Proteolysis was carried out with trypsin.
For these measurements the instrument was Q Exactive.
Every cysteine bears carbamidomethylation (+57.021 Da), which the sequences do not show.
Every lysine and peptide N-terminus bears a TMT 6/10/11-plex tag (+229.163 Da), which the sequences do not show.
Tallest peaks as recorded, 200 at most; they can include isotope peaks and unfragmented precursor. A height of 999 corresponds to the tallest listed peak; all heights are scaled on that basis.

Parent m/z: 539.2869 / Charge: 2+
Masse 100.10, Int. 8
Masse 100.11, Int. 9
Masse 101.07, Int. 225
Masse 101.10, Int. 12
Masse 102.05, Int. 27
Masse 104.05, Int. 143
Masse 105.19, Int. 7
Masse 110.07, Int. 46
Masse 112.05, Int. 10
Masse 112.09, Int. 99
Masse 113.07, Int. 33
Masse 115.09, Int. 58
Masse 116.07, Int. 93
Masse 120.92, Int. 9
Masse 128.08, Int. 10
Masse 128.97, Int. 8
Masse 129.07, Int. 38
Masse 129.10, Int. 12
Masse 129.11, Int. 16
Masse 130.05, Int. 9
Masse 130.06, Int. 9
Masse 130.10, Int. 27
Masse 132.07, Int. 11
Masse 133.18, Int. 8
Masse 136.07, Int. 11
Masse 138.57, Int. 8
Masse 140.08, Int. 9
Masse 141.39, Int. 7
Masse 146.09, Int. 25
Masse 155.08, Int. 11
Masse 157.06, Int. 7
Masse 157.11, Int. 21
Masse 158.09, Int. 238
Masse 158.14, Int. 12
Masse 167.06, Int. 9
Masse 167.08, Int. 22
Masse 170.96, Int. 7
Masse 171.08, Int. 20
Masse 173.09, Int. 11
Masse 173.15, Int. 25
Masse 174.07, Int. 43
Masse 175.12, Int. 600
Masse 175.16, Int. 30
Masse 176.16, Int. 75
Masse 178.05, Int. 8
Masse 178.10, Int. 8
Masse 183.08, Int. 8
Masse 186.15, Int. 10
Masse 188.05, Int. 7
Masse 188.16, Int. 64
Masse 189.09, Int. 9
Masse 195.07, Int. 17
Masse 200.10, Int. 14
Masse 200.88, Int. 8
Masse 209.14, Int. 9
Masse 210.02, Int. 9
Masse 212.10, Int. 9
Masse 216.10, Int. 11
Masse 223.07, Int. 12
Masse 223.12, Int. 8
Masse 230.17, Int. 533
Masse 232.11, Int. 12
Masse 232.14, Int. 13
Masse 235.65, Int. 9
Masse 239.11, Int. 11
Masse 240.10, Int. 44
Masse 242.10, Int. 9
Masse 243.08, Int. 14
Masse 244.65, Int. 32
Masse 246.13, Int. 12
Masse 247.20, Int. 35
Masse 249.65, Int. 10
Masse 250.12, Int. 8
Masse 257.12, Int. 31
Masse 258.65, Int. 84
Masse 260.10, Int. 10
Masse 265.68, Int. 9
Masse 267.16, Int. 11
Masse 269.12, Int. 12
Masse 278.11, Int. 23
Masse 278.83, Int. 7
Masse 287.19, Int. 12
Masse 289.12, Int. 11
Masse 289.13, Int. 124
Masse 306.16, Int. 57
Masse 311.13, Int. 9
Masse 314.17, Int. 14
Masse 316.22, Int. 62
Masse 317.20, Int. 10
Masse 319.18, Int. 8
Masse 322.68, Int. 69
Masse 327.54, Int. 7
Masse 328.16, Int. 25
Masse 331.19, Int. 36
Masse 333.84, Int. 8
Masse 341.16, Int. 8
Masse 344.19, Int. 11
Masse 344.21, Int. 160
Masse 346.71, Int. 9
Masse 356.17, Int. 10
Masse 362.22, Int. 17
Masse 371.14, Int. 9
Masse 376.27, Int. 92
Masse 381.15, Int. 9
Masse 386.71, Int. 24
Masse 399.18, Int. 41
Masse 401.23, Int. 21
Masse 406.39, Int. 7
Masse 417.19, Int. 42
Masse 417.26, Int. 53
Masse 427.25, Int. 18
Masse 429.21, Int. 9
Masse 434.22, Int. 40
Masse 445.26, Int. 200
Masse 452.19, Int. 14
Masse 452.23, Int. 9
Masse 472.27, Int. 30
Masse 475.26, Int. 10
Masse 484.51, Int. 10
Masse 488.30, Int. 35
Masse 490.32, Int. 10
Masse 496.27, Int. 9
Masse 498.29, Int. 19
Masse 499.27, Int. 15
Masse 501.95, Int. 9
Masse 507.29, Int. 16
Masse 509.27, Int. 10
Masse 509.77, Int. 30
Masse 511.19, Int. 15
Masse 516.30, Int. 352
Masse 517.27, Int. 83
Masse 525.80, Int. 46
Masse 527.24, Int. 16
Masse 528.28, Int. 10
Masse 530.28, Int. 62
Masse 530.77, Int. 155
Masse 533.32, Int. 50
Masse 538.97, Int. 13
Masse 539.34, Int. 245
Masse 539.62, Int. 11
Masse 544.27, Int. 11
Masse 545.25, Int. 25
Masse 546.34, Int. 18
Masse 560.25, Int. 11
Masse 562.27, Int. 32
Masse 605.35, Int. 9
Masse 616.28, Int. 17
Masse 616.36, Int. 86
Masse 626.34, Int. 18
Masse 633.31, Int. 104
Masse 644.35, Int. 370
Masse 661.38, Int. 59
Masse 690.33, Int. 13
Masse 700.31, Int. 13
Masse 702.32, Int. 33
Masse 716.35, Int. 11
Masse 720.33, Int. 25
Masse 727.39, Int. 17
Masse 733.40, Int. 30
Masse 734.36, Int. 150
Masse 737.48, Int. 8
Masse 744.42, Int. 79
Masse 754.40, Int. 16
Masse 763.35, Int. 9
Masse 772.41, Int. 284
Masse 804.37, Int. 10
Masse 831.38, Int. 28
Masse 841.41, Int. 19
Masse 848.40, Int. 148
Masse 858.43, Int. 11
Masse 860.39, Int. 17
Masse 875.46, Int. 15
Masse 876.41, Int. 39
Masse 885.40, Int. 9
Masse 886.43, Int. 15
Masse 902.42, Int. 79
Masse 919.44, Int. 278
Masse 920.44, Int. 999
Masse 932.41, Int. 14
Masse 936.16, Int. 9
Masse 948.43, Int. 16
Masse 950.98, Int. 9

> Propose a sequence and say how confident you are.
NTAQQMR 0.99

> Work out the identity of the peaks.
immonium Q	101.07
immonium M	104.05
immonium R-NH3	112.09
immonium R	129.11
int(TA-H2O)	155.08
y1-H2O	157.11
y1-NH3	158.09
int(TA)	173.09
y1	175.12
int(AQ)	200.10
tag ion	230.17
int(QM-CO)	232.11
int(QQ)	257.12
int(QM)	260.10
y2-NH3	289.13
y2	306.16
a1	316.22
int(AQQ)	328.16
b1	344.21
y3-NH3	417.19
a2	417.26
b2-H2O	427.25
int(TAQQ)	429.21
y3	434.22
b2	445.26
a3	488.30
b3-H2O	498.29
b3-NH3	499.27
b3	516.30
precursor-H2O(2+)	530.28
precursor-NH3(2+)	530.77
y4-H2O	544.27
y4-NH3	545.25
y4	562.27
y5-NH3	616.28
a4	616.36
b4-H2O	626.34
y5	633.31
b4	644.35
y6-H2O	716.35
y6	734.36
a5	744.42
b5-H2O	754.40
b5	772.41
b6-NH3	886.43

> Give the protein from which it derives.
Prominin-like protein (NEMVEDRAFT_v1g209704, A7SBH1), residues 703 to 709.

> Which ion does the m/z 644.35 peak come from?
The peak at m/z 644.35 comes from b4, that is, the first 4 residues (NTAQ), charge 1+.

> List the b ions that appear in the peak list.
b1, b2, b3, b4 and b5.

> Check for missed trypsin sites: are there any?
Count: 0.